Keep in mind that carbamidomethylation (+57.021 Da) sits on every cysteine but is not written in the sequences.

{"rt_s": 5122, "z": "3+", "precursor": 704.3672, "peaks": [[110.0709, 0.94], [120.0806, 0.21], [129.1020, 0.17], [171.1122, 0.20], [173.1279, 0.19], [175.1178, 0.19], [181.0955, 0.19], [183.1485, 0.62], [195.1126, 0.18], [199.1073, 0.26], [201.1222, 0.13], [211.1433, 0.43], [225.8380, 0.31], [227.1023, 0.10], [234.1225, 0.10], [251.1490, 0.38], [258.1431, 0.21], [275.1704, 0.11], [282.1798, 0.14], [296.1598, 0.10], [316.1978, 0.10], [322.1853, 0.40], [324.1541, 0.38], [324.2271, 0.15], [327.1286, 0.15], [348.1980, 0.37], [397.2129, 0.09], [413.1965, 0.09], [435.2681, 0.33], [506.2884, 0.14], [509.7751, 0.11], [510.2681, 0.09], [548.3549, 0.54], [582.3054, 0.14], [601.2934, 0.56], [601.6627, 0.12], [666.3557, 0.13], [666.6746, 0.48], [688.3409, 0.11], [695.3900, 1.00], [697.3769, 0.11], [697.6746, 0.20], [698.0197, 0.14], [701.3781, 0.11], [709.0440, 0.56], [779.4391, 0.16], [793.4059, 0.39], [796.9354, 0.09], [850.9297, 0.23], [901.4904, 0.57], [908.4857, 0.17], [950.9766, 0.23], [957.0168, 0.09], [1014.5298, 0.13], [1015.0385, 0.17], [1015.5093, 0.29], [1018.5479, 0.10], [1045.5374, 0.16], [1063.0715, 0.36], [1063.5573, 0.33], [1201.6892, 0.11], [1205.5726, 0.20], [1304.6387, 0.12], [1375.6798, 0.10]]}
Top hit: LPTVDPIAVCHELYNTIR
Estimated confidence: 0.99
Calculated monoisotopic mass: 2110.0881 Da
Precursor mass error: -3.9 ppm
Explained intensity: 30%
Bonds covered: 12 of 17
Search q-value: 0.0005
Taxon: Homo sapiens
Measured neutral mass: 2110.080 Da
Peptide ends: one end was not made by the enzyme
Peak assignments: 175.1178 -> y1, 666.3557 -> y5, 779.4391 -> y6, 908.4857 -> y7, 1045.5374 -> y8, 1205.5726 -> y9, 1304.6387 -> y10, 1375.6798 -> y11, 688.3409 -> y11^2, 793.4059 -> y13^2, 850.9297 -> y14^2, 950.9766 -> y16^2, 666.6746 -> y17^3, 211.1433 -> b2, 183.1485 -> a2, 282.1798 -> int(PIA), 110.0709 -> Imm-H

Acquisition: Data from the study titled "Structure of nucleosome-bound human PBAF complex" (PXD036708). Sample organism: Homo sapiens. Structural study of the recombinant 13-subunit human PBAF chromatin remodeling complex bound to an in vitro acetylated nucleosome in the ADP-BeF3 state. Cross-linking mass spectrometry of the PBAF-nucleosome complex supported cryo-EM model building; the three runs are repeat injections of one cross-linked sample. Sample details: strain: Expi293F; material: purified recombinant PBAF complex bound to acetylated nucleosome; treatment: DSS cross-linking with ADP-BeF3. Proteins were subjected to digestion with trypsin. Instrument used: Q Exactive. Fragmentation used: HCD.